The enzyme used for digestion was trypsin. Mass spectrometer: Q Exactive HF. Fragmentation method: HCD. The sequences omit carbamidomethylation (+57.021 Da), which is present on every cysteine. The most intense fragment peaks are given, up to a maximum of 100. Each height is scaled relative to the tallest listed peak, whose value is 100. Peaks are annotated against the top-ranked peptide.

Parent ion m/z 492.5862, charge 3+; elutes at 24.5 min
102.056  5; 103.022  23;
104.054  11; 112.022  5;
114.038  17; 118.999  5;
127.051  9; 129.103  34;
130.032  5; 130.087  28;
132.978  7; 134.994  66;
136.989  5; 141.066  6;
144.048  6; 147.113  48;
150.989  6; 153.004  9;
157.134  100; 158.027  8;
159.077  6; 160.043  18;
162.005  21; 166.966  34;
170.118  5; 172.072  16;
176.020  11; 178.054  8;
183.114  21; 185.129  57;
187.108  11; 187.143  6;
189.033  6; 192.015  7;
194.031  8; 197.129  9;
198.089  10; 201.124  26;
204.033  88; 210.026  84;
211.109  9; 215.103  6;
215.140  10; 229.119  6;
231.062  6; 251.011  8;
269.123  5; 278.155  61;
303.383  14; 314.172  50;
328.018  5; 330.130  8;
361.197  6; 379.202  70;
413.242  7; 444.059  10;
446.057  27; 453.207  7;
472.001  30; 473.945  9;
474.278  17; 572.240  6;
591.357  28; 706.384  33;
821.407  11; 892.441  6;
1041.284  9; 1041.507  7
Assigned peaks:
y1: 147.11
y2: 278.16
y3: 379.20
y5: 591.36
y6: 706.38
y7: 821.41
y8: 892.44
b2: 185.13
b3: 314.17
b4: 413.24
y1-H2O: 129.10
y1-NH3: 130.09
y4-H2O: 474.28
a2: 157.13
int GN: 172.07
int DV-CO: 187.11
int LT-CO: 187.14
int LT-H2O: 197.13
int EV-CO: 201.12
int EV-H2O: 211.11
int DV: 215.10
int LT: 215.14
int EV: 229.12
int DD: 231.06
int DDV: 330.13
imm(E): 102.06
imm(M): 104.05
Best candidate: ALEVGNADDVLTMK
Certainty: very high, 99%
Precursor mass error: +2.0 ppm | Explained intensity: 51% | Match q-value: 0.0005 | Measured neutral mass: 1474.737 Da